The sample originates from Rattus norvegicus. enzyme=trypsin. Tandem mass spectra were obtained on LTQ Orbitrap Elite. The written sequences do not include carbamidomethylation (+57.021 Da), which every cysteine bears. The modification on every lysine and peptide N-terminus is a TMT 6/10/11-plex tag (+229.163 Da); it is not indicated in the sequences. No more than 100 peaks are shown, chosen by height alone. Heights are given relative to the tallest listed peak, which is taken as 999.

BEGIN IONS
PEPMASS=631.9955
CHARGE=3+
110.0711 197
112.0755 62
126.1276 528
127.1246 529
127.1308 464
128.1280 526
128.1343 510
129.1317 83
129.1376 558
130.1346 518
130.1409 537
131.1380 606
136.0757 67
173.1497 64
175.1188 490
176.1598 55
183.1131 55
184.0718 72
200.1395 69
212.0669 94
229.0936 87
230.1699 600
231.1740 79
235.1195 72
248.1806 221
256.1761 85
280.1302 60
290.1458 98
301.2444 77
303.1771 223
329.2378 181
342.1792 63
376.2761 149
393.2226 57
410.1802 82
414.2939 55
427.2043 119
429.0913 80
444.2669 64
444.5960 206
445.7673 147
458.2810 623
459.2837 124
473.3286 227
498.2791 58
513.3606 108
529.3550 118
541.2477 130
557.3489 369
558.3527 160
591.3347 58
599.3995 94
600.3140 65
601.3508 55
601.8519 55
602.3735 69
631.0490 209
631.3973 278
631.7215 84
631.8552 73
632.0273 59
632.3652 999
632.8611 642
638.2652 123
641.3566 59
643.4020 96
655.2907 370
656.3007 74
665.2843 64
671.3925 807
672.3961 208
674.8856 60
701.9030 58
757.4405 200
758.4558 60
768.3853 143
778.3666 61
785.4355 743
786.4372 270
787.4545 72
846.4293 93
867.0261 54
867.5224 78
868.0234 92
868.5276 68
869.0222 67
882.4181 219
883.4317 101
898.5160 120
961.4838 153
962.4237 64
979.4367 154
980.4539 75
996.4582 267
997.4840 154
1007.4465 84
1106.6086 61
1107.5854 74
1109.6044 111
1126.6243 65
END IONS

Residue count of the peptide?
A total of 14 residues.

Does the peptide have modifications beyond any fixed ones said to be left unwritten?
The answer is no.

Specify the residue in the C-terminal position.
Arginine, symbol R.

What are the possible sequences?
1. VEVNNLNNLNNHDR	0.99

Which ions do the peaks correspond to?
110.0711	imm H
126.1276	reporter
127.1246	reporter
127.1308	reporter
128.1280	reporter
128.1343	reporter
129.1317	reporter
129.1376	reporter
130.1346	reporter
130.1409	reporter
131.1380	reporter
175.1188	y(1)
229.0936	NN internal
230.1699	cleaved tag
231.1740	cleaved tag iso1
290.1458	y(2)
301.2444	a(1)
329.2378	b(1)
342.1792	NNL internal
410.1802	y(3)-NH3
427.2043	y(3)
458.2810	b(2)
459.2837	b(2) iso1
529.3550	a(3)
541.2477	y(4)
557.3489	b(3)
558.3527	b(3) iso1
638.2652	y(5)-NH3
643.4020	a(4)
655.2907	y(5)
671.3925	b(4)
672.3961	b(4) iso1
757.4405	a(5)
785.4355	b(5)
786.4372	b(5) iso1
882.4181	y(7)
898.5160	b(6)
979.4367	y(8)-NH3
996.4582	y(8)

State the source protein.
Eukaryotic translation initiation factor 4E binding protein 2 (Eif4ebp2, A0A8I6A0I3), residues 93 to 106.

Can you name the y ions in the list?
y1, y2, y3, y4, y5, y7 and y8.

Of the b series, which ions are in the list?
b1, b2, b3, b4, b5 and b6.